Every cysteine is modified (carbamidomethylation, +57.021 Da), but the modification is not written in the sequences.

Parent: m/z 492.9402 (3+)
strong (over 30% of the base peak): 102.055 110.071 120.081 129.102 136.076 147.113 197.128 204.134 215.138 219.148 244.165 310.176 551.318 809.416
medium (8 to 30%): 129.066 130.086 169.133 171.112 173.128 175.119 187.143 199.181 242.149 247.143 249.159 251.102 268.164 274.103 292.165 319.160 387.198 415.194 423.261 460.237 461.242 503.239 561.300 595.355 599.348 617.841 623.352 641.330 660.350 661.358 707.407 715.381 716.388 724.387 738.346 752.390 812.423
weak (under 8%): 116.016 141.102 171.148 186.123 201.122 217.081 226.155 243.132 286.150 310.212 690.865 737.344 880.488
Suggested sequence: ELIREEGVGALYK
P(correct): 99%
Monoisotopic mass: 1475.7984 Da
Protein: Mitochondrial carnitine/acylcarnitine carrier protein (TRIADDRAFT_25969, B3RXX6)
Position in protein: 251-263
Measured neutral mass: 1475.799 Da
Peaks accounted for: 102.055 = a1, 129.066 = int. GA, 129.102 = y1-H2O, 130.086 = y1-NH3, 136.076 = immonium Y, 147.113 = y1, 215.138 = a2, 242.149 = int. GAL, 243.132 = b2, 286.150 = int. RE, 292.165 = y2-H2O, 310.176 = y2, 415.194 = int. REE, 423.261 = y3, 551.318 = y5, 561.300 = y10^2, 617.841 = y11^2, 623.352 = b5-H2O, 707.407 = y7, 752.390 = b6-H2O, 809.416 = b7-H2O

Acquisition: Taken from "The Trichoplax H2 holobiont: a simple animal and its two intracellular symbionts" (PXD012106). Sample source (organism): Trichoplax sp. H2. Conditions of this sample: material: whole animals. Digestion enzyme: trypsin. The instrument in this experiment was Q Exactive; ions were fragmented by HCD.